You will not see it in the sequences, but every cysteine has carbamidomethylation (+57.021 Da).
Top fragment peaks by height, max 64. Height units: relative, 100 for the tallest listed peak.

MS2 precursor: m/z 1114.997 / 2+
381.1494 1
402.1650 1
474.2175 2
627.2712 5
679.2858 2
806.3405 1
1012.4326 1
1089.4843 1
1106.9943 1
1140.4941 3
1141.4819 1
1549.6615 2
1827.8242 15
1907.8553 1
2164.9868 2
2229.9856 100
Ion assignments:
m/z 402.1650: b5
m/z 627.2712: b8
m/z 806.3405: y7
m/z 1012.4326: b12
m/z 1089.4843: y10
m/z 1140.4941: b14
m/z 1827.8242: y19
m/z 1907.8553: b22-H2O
Sequences that fit:
* GDTGAPGAP[Oxidation]GSQGAP[Oxidation]GLQGM[Oxidation]P[Oxidation]GER: long shot
Precursor neutral mass: 2227.979 Da

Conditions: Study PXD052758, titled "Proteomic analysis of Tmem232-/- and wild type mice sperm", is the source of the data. Sample source (organism): Mus musculus. Sample conditions: material: sperm from caudal epididymis; time: 8 weeks old; multiplexed genotypes: Tmem232 knockout and wild type. enzyme=trypsin. The experiment used timsTOF Pro as its mass spectrometer. Peaks come from MaxQuant's processed lists, in which most multiply charged fragments are given as 1+.